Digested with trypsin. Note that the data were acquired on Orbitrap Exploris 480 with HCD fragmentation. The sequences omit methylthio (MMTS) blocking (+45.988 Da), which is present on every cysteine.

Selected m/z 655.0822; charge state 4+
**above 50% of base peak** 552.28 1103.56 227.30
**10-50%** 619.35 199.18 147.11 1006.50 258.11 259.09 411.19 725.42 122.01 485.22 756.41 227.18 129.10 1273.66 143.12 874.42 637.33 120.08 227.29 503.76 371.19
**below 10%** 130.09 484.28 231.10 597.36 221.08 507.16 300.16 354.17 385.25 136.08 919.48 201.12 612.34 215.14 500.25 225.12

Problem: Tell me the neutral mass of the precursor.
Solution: First m/z − 1.00728, then × 4: 2616.300 Da.

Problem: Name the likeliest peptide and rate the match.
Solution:
- LLGEALQCVEELGLPSYHPEFVK	very strong, 99%

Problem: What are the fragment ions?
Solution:
ion	m/z
y(9)++	552.28
y(9)+	1103.56
y(5)+	619.35
a(2)+	199.18
y(1)+	147.11
y(8)+	1006.50
int(GEA)	258.11
int(EE)	259.09
b(7)+	725.42
int(PSYH)	485.22
y(6)+	756.41
b(2)+	227.18
y(1)-H2O+	129.10
y(11)+	1273.66
b(8)+	874.42
y(11)++	637.33
Imm-F	120.08
y(8)++	503.76
int(LGEA)	371.19
y(1)-NH3+	130.09
b(5)+	484.28
int(EE-CO)	231.10
b(6)+	597.36
int(CVEE)	507.16
int(LGE)	300.16
Imm-Y	136.08
y(7)+	919.48